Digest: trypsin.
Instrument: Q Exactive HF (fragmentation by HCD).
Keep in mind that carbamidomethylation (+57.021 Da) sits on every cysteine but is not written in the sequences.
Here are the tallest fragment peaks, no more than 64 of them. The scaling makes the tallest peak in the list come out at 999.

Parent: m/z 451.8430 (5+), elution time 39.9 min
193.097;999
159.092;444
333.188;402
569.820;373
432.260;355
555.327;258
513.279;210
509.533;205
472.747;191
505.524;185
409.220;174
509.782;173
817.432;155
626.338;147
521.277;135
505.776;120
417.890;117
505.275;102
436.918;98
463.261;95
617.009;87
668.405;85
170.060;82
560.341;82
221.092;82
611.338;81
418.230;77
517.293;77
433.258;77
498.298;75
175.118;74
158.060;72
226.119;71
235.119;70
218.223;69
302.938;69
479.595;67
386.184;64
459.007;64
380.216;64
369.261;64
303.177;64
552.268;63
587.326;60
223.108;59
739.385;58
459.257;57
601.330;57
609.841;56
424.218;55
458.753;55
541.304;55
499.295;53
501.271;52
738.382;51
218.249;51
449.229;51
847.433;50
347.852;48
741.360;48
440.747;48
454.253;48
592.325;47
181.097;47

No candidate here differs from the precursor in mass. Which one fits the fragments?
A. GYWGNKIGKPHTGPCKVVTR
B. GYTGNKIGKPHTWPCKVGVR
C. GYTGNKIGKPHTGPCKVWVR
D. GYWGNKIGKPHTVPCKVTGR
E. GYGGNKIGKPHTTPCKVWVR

The answer is GYWGNKIGKPHTVPCKVTGR, option D. Count of matched b and y ions: 8 for A, 4 for B, 4 for C, 13 for D and 2 for E.

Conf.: 0.99
Peak annotations: {"immonium W": 159.092, "y1": 175.118, "a2": 193.097, "b2": 221.092, "internal-PH": 235.119, "y3": 333.188, "internal-PCK": 386.184, "y7++": 409.220, "y11+++": 417.890, "y4": 432.260, "y8++": 458.753, "y8++ 13C": 459.257, "y13+++": 479.595, "y14+++": 517.293, "y5": 560.341, "y17+++": 617.009, "y11++": 626.338, "y7": 817.432}